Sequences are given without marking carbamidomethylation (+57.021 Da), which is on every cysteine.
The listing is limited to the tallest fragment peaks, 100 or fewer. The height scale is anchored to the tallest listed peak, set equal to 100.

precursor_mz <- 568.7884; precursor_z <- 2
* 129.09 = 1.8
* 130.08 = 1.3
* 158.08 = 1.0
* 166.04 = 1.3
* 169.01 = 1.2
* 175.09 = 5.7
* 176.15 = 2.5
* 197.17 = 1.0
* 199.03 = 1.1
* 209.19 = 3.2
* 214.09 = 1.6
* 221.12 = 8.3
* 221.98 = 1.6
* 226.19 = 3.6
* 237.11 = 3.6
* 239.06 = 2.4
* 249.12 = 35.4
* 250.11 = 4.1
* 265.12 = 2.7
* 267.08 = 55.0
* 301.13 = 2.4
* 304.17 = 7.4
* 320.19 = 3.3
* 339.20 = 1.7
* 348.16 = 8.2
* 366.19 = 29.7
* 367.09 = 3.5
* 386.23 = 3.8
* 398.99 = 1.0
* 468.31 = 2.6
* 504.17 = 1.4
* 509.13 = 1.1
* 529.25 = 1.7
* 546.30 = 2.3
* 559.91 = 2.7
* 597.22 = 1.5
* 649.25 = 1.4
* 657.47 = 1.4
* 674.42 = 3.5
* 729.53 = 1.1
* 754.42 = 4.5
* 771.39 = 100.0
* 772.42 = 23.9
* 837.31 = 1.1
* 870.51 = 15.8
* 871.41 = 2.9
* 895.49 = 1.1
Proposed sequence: EHVPQIEER
How sure: 99%
Next best: n/a
Molecular formula: C48H77N15O17 | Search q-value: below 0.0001 | Taxon: Mycolicibacterium smegmatis | Order not fixed by the main ion series: E1-H2, I6-E7
Annotated peaks:
771.39,y6
267.08,b2
249.12,b2-H2O
366.19,b3
772.42,y6+i
870.51,y7
348.16,b3-H2O
304.17,y2
175.09,y1
754.42,y6-NH3
386.23,y6(2+)
367.09,b3+i
674.42,y5
871.41,y7+i
559.91,parent-H2O(2+)
239.06,a2
546.30,y4

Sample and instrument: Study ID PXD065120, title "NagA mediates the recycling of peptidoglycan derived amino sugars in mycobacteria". The sample comes from Mycolicibacterium smegmatis. Sample conditions: material: whole cells; medium: Middlebrook 7H9; time: mid-exponential phase (OD600 0.8); genotype: nagA deletion mutant. The proteins were cleaved with trypsin. MS used: Orbitrap Fusion. Fragment m/z values are accurate only to about 0.5.